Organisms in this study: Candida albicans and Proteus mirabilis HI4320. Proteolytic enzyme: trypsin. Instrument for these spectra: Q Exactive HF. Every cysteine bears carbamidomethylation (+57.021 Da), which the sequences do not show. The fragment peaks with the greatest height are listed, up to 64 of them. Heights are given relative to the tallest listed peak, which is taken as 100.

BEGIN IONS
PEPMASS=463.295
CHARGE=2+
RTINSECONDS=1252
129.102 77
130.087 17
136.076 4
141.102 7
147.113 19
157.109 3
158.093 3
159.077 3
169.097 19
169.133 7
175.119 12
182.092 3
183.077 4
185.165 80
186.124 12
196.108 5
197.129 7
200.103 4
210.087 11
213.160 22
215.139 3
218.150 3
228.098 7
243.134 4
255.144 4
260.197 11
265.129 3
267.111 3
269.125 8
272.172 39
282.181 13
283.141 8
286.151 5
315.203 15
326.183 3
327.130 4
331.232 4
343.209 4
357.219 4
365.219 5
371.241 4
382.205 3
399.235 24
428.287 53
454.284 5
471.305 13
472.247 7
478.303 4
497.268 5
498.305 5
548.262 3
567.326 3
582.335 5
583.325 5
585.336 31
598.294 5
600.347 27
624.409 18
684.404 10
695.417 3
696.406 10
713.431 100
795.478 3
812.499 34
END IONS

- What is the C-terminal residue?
  K, lysine.

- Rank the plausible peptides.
  IVIERPAK
Match probability: 99%
Also possible: none

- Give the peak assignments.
  713.431 = y6, 185.165 = a2, 129.102 = y1-H2O, 812.499 = y7, 600.347 = y5, 399.235 = int IER, 213.160 = b2, 147.113 = y1, 169.097 = int PA, 130.087 = y1-NH3, 315.203 = y3, 471.305 = y4, 696.406 = y6-NH3, 141.102 = int PA-CO, 498.305 = int VIER, 286.151 = int ER, 583.325 = y5-NH3, 582.335 = y5-H2O, 243.134 = int IE, 357.219 = y6++, 795.478 = y7-NH3, 218.150 = y2, 695.417 = y6-H2O, 215.139 = int IE-CO

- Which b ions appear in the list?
  b2.

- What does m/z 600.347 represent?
  The identity of the m/z 600.347 peak is y5: the last 5 residues (ERPAK), charge 1+.

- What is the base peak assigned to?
  The peak at m/z 713.431 belongs to y6, i.e. the last 6 residues (IERPAK), charge 1+.

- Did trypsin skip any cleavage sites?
  No.